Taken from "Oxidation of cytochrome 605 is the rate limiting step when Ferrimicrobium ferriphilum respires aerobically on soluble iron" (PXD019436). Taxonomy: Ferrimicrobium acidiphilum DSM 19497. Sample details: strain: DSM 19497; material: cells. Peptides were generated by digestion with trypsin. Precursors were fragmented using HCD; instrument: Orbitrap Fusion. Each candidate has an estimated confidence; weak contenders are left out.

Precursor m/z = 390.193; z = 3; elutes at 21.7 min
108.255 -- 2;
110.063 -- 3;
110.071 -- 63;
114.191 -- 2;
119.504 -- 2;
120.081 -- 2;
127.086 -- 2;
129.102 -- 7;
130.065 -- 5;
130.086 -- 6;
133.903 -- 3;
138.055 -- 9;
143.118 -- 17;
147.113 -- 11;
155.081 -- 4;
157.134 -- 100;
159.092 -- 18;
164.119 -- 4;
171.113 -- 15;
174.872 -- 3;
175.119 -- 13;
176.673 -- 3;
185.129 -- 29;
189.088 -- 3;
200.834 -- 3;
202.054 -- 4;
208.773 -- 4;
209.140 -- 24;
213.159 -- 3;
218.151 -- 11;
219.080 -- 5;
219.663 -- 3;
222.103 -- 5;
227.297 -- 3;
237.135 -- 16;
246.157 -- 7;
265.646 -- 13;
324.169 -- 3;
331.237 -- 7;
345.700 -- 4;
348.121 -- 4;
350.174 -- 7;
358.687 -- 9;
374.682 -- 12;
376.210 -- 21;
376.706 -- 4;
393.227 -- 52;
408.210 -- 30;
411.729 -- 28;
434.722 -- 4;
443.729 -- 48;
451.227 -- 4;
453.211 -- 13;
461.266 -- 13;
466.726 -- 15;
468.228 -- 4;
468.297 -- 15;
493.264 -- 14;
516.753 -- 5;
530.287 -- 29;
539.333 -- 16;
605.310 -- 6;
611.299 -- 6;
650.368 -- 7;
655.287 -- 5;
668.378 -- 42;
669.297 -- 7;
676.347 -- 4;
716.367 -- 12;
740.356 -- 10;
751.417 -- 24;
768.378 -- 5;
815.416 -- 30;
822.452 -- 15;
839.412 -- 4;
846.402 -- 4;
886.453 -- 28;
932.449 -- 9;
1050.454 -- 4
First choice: HVSEWHFAR (prob. 99%)
Mods: none
Monoisotopic mass: 1167.5574 Da
Share of listed intensity explained: 30%
Bond coverage: 7 of 8
Protein: Neutral endopeptidase (pepO, A0A0D8FS07)
Location: 419-427
Organism: Ferrimicrobium acidiphilum
Interpreted peaks: imm. H = 110.071 | imm. F = 120.081 | imm. W = 159.092 | y(1) = 175.119 | a(2) = 209.140 | b(2) = 237.135 | y(2) = 246.157 | y(4)^2 = 265.646 | b(3) = 324.169 | y(5)-NH3^2 = 350.174 | y(5)^2 = 358.687 | y(3) = 393.227 | b(4) = 453.211 | y(7)^2 = 466.726 | y(4) = 530.287 | y(5) = 716.367 | y(7) = 932.449
Probable co-eluting peptide: AIVAM(ox)EAHLAK, charge 3, m/z 390.55; its peaks: y(1) = 147.113 | b(2) = 185.129 | y(2) = 218.151 | y(3) = 331.237 | y(4) = 468.297 | y(5) = 539.333 | y(6) = 668.378 | y(7) = 815.416 | b(8) = 839.412 | y(8) = 886.453